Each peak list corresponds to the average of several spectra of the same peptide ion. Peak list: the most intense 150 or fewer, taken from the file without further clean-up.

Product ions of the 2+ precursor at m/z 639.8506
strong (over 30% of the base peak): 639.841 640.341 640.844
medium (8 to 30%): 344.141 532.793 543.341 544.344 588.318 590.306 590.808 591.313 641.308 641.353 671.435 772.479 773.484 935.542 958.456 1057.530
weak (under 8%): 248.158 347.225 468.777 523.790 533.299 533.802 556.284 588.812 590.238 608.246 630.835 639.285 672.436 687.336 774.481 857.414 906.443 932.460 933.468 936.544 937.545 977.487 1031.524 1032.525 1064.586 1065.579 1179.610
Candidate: VDEYTKPVVTK
P(correct): 0.99
Modifications: none | Calculated mass: 1277.6867 Da | Explained intensity: 85% | Bonds covered: 8 of 10
Fragment ions: y2 at 248.158 | b3 at 344.141 | y3 at 347.225 | y9-H2O 2+ at 523.790 | y9 2+ at 532.793 | y9 2+ M+1 at 533.299 | y9 2+ M+2 at 533.802 | y5 at 543.341 | y5 M+1 at 544.344 | b5-H2O at 590.238 | y10 2+ at 590.306 | y10 2+ M+1 at 590.808 | y10 2+ M+2 at 591.313 | b5 at 608.246 | prec-H2O 2+ at 630.835 | prec 2+ at 639.841 | prec 2+ M+1 at 640.341 | prec 2+ M+2 at 640.844 | prec 2+ M+3 at 641.353 | y6 at 671.435 | y6 M+1 at 672.436 | y7 at 772.479 | y7 M+1 at 773.484 | y7 M+2 at 774.481 | b8 at 932.460 | b8 M+1 at 933.468 | y8 at 935.542 | y8 M+1 at 936.544 | y8 M+2 at 937.545 | b9 at 1031.524 | b9 M+1 at 1032.525 | y9 at 1064.586 | y9 M+1 at 1065.579 | y10 at 1179.610

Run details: The sample analysed here came from Zea mays. Ions fragmented via CID.